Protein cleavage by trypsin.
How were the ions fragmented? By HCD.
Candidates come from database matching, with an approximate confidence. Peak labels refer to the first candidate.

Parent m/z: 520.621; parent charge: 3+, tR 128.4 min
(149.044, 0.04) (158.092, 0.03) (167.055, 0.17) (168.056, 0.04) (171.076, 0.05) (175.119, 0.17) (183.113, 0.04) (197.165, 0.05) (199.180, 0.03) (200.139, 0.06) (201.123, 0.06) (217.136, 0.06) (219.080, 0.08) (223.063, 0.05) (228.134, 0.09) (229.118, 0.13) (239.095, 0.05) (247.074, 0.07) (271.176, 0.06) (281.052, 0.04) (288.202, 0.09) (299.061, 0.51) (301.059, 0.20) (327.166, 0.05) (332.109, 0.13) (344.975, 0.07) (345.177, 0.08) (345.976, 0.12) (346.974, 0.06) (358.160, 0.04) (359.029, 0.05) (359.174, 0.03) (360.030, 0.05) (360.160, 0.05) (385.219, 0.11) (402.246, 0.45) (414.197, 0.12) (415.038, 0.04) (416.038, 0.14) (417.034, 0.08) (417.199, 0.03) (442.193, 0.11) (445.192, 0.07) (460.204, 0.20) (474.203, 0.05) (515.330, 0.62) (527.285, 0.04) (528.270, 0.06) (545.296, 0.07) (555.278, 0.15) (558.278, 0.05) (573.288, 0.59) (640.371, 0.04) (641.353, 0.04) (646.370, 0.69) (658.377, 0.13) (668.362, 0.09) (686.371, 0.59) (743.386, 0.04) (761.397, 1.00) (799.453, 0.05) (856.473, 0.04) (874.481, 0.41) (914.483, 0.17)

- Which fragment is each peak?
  {"y6": 761.397, "y5": 646.370, "y4": 515.330, "b5": 573.288, "b6": 686.371, "y3": 402.246, "y7": 874.481, "b4": 460.204, "y1": 175.119, "b8": 914.483, "b5-H2O": 555.278, "a6": 658.377, "internal-DL": 229.118, "internal-SED": 332.109, "y3-NH3": 385.219, "b4-H2O": 442.193, "b6-H2O": 668.362, "internal-LN": 228.134, "y2": 288.202, "b3": 345.177, "internal-DM-CO": 219.080, "internal-SEDL": 445.192, "a5": 545.296, "internal-DM": 247.074, "internal-LN-CO": 200.139, "y2-NH3": 271.176, "internal-DL-CO": 201.123, "internal-LDM": 360.160, "b7": 799.453, "internal-DMLN": 474.203, "b3-H2O": 327.166, "y7-H2O": 856.473, "y6-H2O": 743.386, "internal-EDL": 358.160, "y1-NH3": 158.092, "internal-MLN": 359.174}

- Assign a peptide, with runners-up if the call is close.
  KSEDLILDMLNIR (99%)

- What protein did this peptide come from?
  Adventurous gliding motility protein U (AZI85_14625, A0A150WTU0, Bdellovibrio bacteriovorus), residues 554 to 566 (shared; other genes: 1).

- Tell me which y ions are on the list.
  y1, y2, y3, y4, y5, y6 and y7.